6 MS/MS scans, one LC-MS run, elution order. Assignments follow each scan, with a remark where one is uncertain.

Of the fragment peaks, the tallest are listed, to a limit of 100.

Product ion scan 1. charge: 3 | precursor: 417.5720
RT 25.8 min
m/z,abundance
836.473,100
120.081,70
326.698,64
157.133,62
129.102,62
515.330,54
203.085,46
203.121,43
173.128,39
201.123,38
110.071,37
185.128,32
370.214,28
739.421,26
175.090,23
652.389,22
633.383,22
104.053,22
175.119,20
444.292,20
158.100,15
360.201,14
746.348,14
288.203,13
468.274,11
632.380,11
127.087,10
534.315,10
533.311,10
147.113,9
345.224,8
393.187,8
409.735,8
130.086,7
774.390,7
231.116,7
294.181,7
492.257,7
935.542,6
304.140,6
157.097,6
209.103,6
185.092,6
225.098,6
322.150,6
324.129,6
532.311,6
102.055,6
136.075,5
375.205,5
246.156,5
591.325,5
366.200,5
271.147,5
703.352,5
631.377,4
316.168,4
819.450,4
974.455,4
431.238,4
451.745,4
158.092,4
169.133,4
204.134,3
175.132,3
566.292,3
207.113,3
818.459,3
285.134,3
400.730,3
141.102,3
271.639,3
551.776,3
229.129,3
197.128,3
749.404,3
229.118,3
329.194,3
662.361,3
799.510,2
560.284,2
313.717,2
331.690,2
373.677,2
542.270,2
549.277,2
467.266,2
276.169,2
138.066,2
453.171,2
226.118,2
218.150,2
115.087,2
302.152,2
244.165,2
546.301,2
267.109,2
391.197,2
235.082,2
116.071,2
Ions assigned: 175.119 y1+; 246.156 y2+; 345.224 y3+; 444.292 y4+; 515.330 y5+; 652.389 y6+; 326.698 y6++; 739.421 y7+; 370.214 y7++; 836.473 y8+; 935.542 y9+; 468.274 y9++; 185.128 b2+; 316.168 b3+; 158.092 y1-NH3+; 229.129 y2-NH3+; 818.459 y8-H2O+; 819.450 y8-NH3+; 409.735 y8-H2O++; 157.133 a2+; 157.097 int(PS-CO); 169.133 int(VP-CO); 175.090 int(AM-CO); 185.092 int(PS); 197.128 int(VP); 203.085 int(AM); 203.121 int(MV-CO); 209.103 int(HA); 225.098 int(SH); 231.116 int(MV); 302.152 int(AMV); 304.140 int(PSH-H2O); 322.150 int(PSH); 393.187 int(PSHA); 492.257 int(PSHAV); 591.325 int(PSHAVV); 104.053 immonium M; 110.071 immonium H
ID: LAMVPSHAVVAR
Conf.: 99%
Alternatives: none found
Monoisotopic mass: 1249.6965 Da; Intensity explained: 59%; Stretches of unproven order: L1-A2

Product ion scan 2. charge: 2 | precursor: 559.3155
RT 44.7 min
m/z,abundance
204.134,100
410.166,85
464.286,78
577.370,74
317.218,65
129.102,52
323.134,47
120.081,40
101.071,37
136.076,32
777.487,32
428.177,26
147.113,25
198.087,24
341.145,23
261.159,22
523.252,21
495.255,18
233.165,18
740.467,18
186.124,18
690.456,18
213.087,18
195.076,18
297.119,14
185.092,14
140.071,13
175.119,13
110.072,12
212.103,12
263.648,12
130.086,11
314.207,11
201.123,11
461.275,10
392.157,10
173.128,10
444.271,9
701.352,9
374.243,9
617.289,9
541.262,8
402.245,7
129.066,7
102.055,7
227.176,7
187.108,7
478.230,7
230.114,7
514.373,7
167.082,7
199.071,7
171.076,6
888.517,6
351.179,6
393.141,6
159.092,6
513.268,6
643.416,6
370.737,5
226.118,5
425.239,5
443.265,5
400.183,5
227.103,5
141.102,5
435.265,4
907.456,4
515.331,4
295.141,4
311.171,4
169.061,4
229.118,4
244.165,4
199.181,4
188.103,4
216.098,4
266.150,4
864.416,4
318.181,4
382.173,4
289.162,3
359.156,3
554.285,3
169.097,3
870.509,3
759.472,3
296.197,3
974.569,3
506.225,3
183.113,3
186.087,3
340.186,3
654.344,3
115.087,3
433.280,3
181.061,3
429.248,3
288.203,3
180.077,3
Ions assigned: 147.113 y1+; 204.134 y2+; 317.218 y3+; 464.286 y4+; 577.370 y5+; 690.456 y6+; 777.487 y7+; 213.087 b2+; 341.145 b3+; 428.177 b4+; 541.262 b5+; 654.344 b6+; 129.102 y1-H2O+; 130.086 y1-NH3+; 186.124 y2-H2O+; 187.108 y2-NH3+; 759.472 y7-H2O+; 888.517 y8-NH3+; 444.271 y8-H2O++; 195.076 b2-H2O+; 323.134 b3-H2O+; 410.166 b4-H2O+; 523.252 b5-H2O+; 102.055 a1+; 185.092 a2+; 400.183 a4+; 513.268 a5+; 173.128 int(SI-CO); 183.113 int(SI-H2O); 188.103 int(QS-CO); 198.087 int(QS-H2O); 199.181 int(II-CO); 201.123 int(SI); 212.103 int(T(-18.01)Q); 216.098 int(QS); 227.176 int(II); 233.165 int(IF-CO); 261.159 int(IF); 296.197 int(SII-H2O); 314.207 int(SII); 318.181 int(FLG); 374.243 int(IIF); 461.275 int(SIIF); 101.071 immonium Q; 120.081 immonium F
ID: ET(-18.01)QSIIFLGK
Conf.: 55%
Alternatives: E(-18.01)TQSIIFLGK (35%)
Positional isomers that this scan does not fully resolve.

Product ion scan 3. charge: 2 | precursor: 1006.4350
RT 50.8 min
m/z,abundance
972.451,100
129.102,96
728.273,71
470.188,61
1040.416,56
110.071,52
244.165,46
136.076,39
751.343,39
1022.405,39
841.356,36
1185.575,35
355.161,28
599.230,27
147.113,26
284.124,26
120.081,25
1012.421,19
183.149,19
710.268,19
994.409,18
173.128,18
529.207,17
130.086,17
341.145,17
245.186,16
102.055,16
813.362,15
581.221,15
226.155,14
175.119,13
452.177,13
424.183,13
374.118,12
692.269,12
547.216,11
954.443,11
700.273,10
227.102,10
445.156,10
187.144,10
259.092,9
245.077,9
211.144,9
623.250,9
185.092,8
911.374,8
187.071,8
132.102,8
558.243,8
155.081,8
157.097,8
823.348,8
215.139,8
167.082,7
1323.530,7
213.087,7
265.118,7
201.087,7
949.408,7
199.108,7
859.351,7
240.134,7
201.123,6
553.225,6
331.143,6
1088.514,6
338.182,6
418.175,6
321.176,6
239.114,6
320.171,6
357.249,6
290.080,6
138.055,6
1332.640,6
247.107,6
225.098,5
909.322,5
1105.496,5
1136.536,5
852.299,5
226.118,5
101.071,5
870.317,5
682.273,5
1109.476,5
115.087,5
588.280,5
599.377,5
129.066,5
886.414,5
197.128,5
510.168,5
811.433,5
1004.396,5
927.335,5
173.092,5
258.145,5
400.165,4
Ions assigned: 132.102 y1+; 245.186 y2+; 972.451 y9+; 290.080 b2+; 418.175 b3+; 547.216 b4+; 870.317 b6+; 927.335 b7+; 1040.416 b8+; 1323.530 b11+; 954.443 y9-H2O+; 400.165 b3-H2O+; 529.207 b4-H2O+; 692.269 b5-H2O+; 852.299 b6-H2O+; 909.322 b7-H2O+; 1022.405 b8-H2O+; 102.055 a1+; 1012.421 a8+; 284.124 int(PGE); 331.143 int(C(+57.02)GI); 355.161 int(PGEA); 374.118 int(DEE); 445.156 int(EADE); 470.188 int(PGEAD); 510.168 int(EYC(+57.02)G); 599.230 int(PGEADE); 136.076 immonium Y
ID: EC(+57.02)KEYC(+57.02)GIPGEADEELL
Conf.: 99%
Alternatives: none found
Monoisotopic mass: 2010.8551 Da; Intensity explained: 37%; Stretches of unproven order: E1-C2, Y5-C6, P9-E11, A12-E15

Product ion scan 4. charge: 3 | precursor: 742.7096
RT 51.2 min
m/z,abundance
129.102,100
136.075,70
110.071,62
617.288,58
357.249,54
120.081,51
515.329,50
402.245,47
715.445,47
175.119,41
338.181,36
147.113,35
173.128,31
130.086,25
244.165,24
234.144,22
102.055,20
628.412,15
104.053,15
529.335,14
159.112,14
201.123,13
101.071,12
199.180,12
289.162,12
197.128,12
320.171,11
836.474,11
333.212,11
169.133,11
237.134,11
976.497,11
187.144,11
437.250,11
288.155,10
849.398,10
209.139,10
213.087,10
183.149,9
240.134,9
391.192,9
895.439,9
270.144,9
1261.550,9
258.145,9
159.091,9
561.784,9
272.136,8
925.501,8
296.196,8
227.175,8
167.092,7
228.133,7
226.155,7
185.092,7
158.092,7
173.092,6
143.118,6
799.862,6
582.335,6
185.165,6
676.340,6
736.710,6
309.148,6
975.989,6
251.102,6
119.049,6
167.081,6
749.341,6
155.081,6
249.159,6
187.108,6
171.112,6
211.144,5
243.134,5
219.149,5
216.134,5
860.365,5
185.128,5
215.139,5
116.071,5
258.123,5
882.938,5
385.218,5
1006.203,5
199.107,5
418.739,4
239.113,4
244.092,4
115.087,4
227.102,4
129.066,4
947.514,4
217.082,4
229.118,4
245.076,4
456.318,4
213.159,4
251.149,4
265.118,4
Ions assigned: 147.113 y1+; 234.144 y2+; 333.212 y3+; 529.335 y5+; 947.514 y9+; 895.439 y16++; 201.123 b2+; 338.181 b3+; 437.250 b4+; 799.862 b14++; 849.398 b15++; 129.102 y1-H2O+; 130.086 y1-NH3+; 216.134 y2-H2O+; 320.171 b3-H2O+; 173.128 a2+; 736.710 precursor-H2O+++; 296.196 int(VPV); 110.071 immonium H; 120.081 immonium F
ID: SLHVLDTFDGH(+57.02)FDGVPVVSK
Conf.: 30%
Alternatives: another sequence or form (70%)

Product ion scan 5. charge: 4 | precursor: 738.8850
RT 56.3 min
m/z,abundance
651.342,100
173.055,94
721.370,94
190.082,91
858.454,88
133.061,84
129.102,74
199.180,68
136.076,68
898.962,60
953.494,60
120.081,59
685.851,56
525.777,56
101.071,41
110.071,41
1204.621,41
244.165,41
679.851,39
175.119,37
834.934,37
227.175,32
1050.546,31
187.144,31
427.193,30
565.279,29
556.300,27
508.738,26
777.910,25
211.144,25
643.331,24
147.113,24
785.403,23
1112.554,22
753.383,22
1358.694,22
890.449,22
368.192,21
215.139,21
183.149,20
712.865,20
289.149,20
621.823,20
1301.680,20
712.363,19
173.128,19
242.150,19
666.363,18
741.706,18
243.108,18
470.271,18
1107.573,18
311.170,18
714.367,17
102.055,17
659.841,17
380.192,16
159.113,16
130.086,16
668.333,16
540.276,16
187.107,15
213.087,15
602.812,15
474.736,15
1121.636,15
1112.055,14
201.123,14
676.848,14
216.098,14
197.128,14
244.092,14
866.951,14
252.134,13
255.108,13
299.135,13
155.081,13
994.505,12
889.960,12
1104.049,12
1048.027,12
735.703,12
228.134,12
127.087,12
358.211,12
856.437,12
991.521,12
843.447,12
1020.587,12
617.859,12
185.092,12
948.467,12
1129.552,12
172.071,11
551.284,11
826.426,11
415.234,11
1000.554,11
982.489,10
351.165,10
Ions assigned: 133.061 y1+; 190.082 y2+; 289.149 y3+; 380.192 b3+; 508.738 b8++; 1129.552 b9+; 565.279 b9++; 621.823 b10++; 685.851 b11++; 721.370 b12++; 777.910 b13++; 834.934 b14++; 898.962 b15++; 1048.027 b18++; 1112.055 b19++; 741.706 b19+++; 172.071 y2-H2O+; 173.055 y2-NH3+; 676.848 b11-H2O++; 712.363 b12-H2O++; 826.426 b14-NH3++; 889.960 b15-H2O++; 890.449 b15-NH3++; 982.489 b17-NH3++; 102.055 a1+; 215.139 a2+; 299.135 int(PSN); 427.193 int(NQPS); 540.276 int(PSNQL); 668.333 int(PSNQLQ); 101.071 immonium Q; 110.071 immonium H; 120.081 immonium F; 712.865 b12-H2O++ isotope; 1112.554 b19++ isotope
ID: EIHHSFQHLLQALNQPSNQLQLSVGN
Conf.: 99%
Alternatives: none found
Monoisotopic mass: 2951.5002 Da; Intensity explained: 41%; Stretches of unproven order: E1-H3, H4-H8, P16-N18, L20-S23

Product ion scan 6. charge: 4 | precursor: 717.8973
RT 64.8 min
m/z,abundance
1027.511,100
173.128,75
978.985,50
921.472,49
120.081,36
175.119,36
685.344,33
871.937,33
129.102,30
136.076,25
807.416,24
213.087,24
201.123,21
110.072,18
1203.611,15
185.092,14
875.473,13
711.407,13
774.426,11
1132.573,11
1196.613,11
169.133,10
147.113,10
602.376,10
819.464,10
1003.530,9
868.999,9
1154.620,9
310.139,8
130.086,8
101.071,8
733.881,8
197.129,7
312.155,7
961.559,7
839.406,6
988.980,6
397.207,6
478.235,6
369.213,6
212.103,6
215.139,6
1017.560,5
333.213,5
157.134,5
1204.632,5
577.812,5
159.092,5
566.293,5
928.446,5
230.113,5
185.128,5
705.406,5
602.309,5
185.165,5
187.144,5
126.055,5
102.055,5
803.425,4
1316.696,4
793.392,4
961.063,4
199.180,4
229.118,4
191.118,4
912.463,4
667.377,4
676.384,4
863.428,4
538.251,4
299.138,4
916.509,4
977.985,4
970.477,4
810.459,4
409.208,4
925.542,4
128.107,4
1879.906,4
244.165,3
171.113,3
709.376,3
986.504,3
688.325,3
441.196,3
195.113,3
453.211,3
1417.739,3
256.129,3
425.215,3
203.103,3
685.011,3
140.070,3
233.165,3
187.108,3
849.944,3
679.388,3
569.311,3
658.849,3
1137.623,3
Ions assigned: 175.119 y1+; 602.376 y4+; 774.426 y6+; 875.473 y7+; 1003.530 y8+; 1132.573 y9+; 1203.611 y10+; 602.309 y10++; 1316.696 y11+; 658.849 y11++; 1417.739 y12+; 709.376 y12++; 201.123 b2+; 986.504 y8-NH3+; 173.128 a2+; 101.071 immonium Q; 102.055 immonium E; 110.072 immonium H; 159.092 immonium W
ID: SITTALDHKVSALLTLAEQTGDWKLR with an M+1 precursor
Conf.: 90%
Alternatives: none found
Monoisotopic mass: 2866.5553 Da; Intensity explained: 25%; Stretches of unproven order: S1-I2, T3-L14, G21-D22, W23-L25

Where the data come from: Digestion of the proteins employed trypsin. For these measurements the instrument was Q Exactive HF-X.